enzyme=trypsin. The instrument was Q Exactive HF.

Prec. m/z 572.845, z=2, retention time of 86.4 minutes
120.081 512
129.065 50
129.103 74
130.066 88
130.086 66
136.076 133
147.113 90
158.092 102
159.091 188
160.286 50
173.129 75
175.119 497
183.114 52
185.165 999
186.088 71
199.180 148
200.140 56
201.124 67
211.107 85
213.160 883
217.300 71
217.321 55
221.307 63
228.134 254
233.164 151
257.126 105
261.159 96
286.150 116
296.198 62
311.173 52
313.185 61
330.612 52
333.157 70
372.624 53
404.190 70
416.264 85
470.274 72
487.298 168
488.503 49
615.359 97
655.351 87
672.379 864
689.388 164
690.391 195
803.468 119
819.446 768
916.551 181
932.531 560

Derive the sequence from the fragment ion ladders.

The precursor, m/z 572.845 with charge state 2+, has neutral mass 1143.675 Da.

The y-ion series, read from the C-terminus, with a start of 19.018 (water plus a proton):
y1 175.119: +156.101 = R
y3 416.264: +241.145 = a gap consistent with L/I + Q
y4 487.298: +71.034 = A
y5 615.359: +128.061 = Q
y6 672.379: +57.020 = G
y7 819.446: +147.067 = F
y8 932.531: +113.085 = L/I
Between the last y ion and the whole peptide (MH+): 212.15 = a gap consistent with L/I + V

Result: [212.15 Da]LFGQA[241.145 Da]R, incomplete where a mass is shown. Leu and Ile weigh the same, so both are written L.

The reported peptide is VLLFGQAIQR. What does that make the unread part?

212.15: VL, 212.152 by calculation
241.145: IQ, 241.143 by calculation
Whole peptide: calculated 1143.676 Da, measured 1143.675.

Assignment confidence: confident, 99%
Fragment ions:
imm(F)	120.08
y1-NH3	158.09
y1	175.12
a2	185.17
internal-GQ	186.09
b2	213.16
internal-LF-CO	233.16
internal-GQA	257.13
internal-LF	261.16
y2-NH3	286.15
internal-QAI	313.19
internal-FGQ	333.16
internal-FGQA	404.19
y3	416.26
y4-NH3	470.27
y4	487.30
y5	615.36
y6-NH3	655.35
y6	672.38
y7	819.45
y8	932.53